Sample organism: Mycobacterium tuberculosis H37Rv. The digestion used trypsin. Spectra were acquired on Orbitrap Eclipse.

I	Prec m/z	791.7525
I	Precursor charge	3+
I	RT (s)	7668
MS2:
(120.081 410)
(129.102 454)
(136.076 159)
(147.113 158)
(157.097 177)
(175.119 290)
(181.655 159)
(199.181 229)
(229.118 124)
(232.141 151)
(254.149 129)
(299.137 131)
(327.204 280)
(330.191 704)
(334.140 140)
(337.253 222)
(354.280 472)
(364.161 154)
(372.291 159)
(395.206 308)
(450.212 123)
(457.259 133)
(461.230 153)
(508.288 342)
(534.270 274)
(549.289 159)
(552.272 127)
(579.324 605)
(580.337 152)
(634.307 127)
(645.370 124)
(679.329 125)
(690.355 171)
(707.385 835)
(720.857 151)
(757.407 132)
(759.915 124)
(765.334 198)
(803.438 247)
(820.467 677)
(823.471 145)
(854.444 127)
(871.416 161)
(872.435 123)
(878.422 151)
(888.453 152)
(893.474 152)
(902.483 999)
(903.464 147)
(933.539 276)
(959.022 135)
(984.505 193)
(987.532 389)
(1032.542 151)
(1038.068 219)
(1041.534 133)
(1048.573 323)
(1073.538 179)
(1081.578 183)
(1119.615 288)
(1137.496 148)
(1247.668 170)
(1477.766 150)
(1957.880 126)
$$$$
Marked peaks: 175.119 is y1, 232.141 is y2, 395.206 is y3, 508.288 is y4, 579.324 is y5, 707.385 is y6, 820.467 is y7, 933.539 is y8, 1048.573 is y9, 1119.615 is y10, 1247.668 is y11, 1477.766 is y13, 803.438 is y14++, 902.483 is y16++, 959.022 is y17++, 987.532 is y18++, 1038.068 is y19++, 1081.578 is y20++, 299.137 is b4, 720.857 is b15++, 690.355 is y6-NH3, 893.474 is y16-H2O++, 552.272 is b7-H2O, 229.118 is DL internal, 327.204 is PTK internal, 136.076 is imm. Y
Candidate peptides:
* GGPSTGLPTKTEQADLLQALYGR [99%]
Modified residues: none
Elemental formula: C103H169N29O35
Mass error: +0.9 ppm
Explained intensity: 52%
Source protein: 2-oxoglutarate oxidoreductase subunit KorA (korA, O53182)
Position in protein: 359-381
Observed mass: 2372.236 Da
Order not fixed by the main ion series: G1-P3, P8-T9, T11-E12